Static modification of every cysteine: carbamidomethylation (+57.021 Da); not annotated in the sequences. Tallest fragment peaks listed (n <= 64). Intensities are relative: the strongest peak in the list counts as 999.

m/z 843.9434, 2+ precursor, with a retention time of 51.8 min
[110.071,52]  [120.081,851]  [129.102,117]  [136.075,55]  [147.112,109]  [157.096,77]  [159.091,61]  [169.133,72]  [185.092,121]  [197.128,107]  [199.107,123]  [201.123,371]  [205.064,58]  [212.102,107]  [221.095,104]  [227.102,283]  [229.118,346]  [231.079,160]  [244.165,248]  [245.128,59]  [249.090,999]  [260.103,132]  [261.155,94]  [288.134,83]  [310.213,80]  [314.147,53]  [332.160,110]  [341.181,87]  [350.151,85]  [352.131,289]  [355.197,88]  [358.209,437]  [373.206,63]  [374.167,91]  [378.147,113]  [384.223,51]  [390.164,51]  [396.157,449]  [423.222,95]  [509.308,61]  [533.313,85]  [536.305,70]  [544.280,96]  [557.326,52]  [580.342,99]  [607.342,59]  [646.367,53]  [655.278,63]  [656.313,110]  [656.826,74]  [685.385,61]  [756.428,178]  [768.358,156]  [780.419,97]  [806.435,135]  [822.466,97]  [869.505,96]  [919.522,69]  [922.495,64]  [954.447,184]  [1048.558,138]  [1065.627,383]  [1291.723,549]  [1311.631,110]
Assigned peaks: {"b2": 249.090, "imm. F": 120.081, "y12": 1291.723, "b3": 396.157, "y10": 1065.627, "int. PE": 227.102, "y2": 244.165, "y7": 756.428, "b2-H2O": 231.079, "int. PE-CO": 199.107, "b2-CH4SO": 185.092, "y1-H2O": 129.102, "b3-H2O": 378.147, "b3-CH4SO": 332.160, "y1": 147.112, "int. PV": 197.128, "a2": 221.095, "int. PVIAQA": 580.342, "y8": 869.505, "int. PEPV": 423.222, "int. FPE": 374.167, "y3-H2O": 355.197, "y10(2+)": 533.313, "int. PVI": 310.213, "int. PV-CO": 169.133, "int. PEPVI": 536.305, "y3": 373.206, "int. PVIAQ": 509.308, "y6": 685.385, "int. PEPVIA": 607.342, "int. FP": 245.128, "y12(2+)": 646.367, "y5": 557.326, "int. IAQA": 384.223}
Top candidate: M(ox)TFPEPVIAQAIEPK
Estimated confidence: near certain
Not ruled out: nothing close
PTMs: oxidation on M1
Intensity explained: 62%
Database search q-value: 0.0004
Measured neutral mass: 1685.872 Da
Order not shown by the fragments: M1-T2, P4-E5, P6-V7, A11-I12

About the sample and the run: The protease here was trypsin. The peptide ions were fragmented by HCD; the mass spectrometer was Q Exactive.